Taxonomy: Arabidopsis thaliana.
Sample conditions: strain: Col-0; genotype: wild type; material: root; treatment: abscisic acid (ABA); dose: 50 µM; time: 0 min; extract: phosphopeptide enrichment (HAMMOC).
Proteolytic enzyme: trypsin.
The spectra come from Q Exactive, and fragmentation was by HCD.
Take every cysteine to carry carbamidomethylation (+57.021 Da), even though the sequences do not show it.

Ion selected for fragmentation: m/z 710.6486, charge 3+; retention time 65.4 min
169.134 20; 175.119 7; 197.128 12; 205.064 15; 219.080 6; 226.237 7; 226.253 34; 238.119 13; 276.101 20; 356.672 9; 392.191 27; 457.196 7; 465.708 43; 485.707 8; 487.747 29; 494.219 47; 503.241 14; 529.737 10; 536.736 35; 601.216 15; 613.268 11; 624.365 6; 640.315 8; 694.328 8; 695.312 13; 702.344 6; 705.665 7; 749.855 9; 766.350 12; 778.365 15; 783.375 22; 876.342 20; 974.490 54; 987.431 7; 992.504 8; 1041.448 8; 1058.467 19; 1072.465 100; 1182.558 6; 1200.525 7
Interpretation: QQNQGGVAM(+15.99)GAPVFQGGMT(+79.97)R
Conf.: high
Modifications: oxidation on M9 and phosphorylation on T19 | Molecular formula: C84H137N28O31PS2 | Calculated monoisotopic mass: 2128.9184 Da | Precursor error: +2.6 ppm | Share of listed intensity explained: 65% | Neutral mass: 2128.924 Da | Stretches of unproven order: Q1-G6, V7-A8, P12-V13, F14-Q15, G16-T19
Ions assigned: [(169.134, "int PV-CO"), (175.119, "y1+"), (197.128, "int PV"), (205.064, "int M(+15.99)G"), (219.080, "int AM(+15.99)"), (276.101, "int AM(+15.99)G"), (487.747, "y9-H3PO4++"), (503.241, "y5-H3PO4+"), (536.736, "y9++"), (601.216, "y5+"), (613.268, "b6+"), (694.328, "b7-H2O+"), (695.312, "b7-NH3+"), (766.350, "b8-NH3+"), (778.365, "y7-H3PO4+"), (783.375, "b8+"), (876.342, "y7+"), (974.490, "y9-H3PO4+"), (987.431, "b10+"), (1041.448, "b11-NH3+"), (1058.467, "b11+"), (1072.465, "y9+"), (1200.525, "y11+")]